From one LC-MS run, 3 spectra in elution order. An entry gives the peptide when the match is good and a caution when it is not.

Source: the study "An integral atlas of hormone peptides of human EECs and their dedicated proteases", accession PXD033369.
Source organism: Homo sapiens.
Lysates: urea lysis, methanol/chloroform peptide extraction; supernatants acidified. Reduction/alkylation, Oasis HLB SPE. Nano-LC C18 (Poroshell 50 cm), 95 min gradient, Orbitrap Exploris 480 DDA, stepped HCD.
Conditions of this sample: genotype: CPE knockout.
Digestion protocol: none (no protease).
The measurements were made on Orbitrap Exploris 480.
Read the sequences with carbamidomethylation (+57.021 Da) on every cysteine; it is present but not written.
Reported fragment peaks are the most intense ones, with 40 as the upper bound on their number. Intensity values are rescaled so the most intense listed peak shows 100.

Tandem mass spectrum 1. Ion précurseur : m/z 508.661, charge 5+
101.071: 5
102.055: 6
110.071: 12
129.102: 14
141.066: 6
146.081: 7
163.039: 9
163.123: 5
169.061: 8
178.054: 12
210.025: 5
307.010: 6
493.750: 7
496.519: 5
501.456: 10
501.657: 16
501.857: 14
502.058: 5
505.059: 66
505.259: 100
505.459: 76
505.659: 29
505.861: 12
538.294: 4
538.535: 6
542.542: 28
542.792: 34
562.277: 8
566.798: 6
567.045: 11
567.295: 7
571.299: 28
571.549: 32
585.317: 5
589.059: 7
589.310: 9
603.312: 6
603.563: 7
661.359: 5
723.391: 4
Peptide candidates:
- EGADGQWKKGFVLHKSKSEEAHA | 60%
Precursor neutral mass: 2538.269 Da
Assignments:
imm Q 101.071
a1+ 102.055
imm H 110.071
b2-H2O+ 169.061
y9++ 493.750
parent-H2O^5 505.059
parent-NH3^5 505.259
parent-NH3^5 iso1 505.459
parent-NH3^5 iso2 505.659
parent-NH3^5 iso3 505.861
y10++ 562.277
y17+++ 661.359

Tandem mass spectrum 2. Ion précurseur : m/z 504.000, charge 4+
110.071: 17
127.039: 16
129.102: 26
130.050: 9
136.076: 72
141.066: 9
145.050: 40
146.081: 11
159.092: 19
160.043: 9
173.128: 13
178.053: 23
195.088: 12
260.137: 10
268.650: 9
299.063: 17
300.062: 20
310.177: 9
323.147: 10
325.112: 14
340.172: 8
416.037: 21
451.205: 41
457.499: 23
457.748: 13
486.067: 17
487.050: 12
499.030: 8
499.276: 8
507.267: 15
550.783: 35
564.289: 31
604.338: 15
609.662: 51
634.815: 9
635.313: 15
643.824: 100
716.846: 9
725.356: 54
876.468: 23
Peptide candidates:
- GHQQLYWSHPRKFGQGS | 90%
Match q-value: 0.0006
Precursor neutral mass: 2011.971 Da
Assignments:
imm H 110.071
imm Y 136.076
imm W 159.092
b2+ 195.088
b3+ 323.147
b4+ 451.205
y9++ 507.267
y10++ 550.783
b5+ 564.289
y11-H2O++ 634.815
y11-NH3++ 635.313
y11++ 643.824
y12-NH3++ 716.846
y12++ 725.356
y8+ 876.468

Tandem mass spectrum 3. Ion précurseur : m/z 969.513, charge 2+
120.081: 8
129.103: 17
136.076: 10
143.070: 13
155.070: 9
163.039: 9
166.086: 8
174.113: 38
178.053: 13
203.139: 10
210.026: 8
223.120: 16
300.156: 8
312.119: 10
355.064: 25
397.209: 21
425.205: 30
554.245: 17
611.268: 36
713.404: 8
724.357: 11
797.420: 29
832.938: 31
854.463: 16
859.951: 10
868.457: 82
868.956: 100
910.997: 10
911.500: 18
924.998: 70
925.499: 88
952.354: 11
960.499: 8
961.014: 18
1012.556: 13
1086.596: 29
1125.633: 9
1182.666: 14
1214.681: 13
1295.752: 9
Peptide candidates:
- (-17.03)-QAEIEGLKGQRASLEAAIA | 90%
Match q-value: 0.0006
Precursor neutral mass: 1937.011 Da
Assignments:
y2+ 203.139
internal IEG 300.156
b3+ 312.119
a4+ 397.209
b4+ 425.205
b5+ 554.245
b6+ 611.268
b7+ 724.357
b15++ 797.420
b16++ 832.938
b17-NH3++ 859.951
b17++ 868.457
b17++ iso1 868.956
b18++ 924.998
b18++ iso1 925.499
parent-NH3++ 961.014
y10-NH3+ 1012.556
y11+ 1086.596
y12+ 1214.681